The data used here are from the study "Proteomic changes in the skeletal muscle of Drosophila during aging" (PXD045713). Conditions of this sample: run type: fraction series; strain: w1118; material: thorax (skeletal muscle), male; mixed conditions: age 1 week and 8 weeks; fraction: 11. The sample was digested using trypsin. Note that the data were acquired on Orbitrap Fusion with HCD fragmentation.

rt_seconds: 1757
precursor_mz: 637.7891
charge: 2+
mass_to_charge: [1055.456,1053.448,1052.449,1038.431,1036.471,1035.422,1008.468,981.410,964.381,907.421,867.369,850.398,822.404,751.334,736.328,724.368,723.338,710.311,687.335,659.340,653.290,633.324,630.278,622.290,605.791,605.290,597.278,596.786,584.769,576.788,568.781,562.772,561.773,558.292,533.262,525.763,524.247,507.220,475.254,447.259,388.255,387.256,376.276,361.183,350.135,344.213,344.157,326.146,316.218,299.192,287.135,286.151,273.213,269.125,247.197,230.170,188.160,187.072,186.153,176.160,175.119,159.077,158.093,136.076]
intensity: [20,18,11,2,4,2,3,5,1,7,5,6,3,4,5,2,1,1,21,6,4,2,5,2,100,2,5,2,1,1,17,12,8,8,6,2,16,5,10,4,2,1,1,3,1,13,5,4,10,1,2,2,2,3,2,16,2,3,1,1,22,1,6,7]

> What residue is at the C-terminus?
Arginine (R).

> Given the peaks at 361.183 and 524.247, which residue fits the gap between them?
Gap: 163.064 | Match: tyrosine (Y) | Residue mass: 163.063

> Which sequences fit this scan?
[TMT6plex]-NMM[Oxidation]EYGER, very likely, 95%

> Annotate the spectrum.
* 136.076 = immonium Y
* 158.093 = y1-NH3
* 175.119 = y1
* 230.170 = intact tag
* 286.151 = y2-H2O
* 287.135 = y2-NH3
* 316.218 = a1
* 344.157 = y3-NH3
* 344.213 = b1
* 350.135 = EYG internal
* 361.183 = y3
* 447.259 = a2
* 475.254 = b2
* 507.220 = y4-NH3
* 524.247 = y4
* 558.292 = b3-CH4SO
* 605.791 = prec-CH4SO++
* 622.290 = b3
* 653.290 = y5
* 687.335 = b4-CH4SO
* 723.338 = a4
* 736.328 = y6-CH4SO
* 751.334 = b4
* 850.398 = b5-CH4SO
* 867.369 = y7-CH4SO
* 907.421 = b6-CH4SO

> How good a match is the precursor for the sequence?
m/z (calc) = 637.7890; error = +0.2 ppm.

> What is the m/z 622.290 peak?
The ion at m/z 622.290 is b3, corresponding to the first 3 residues (NMM), charge 1+.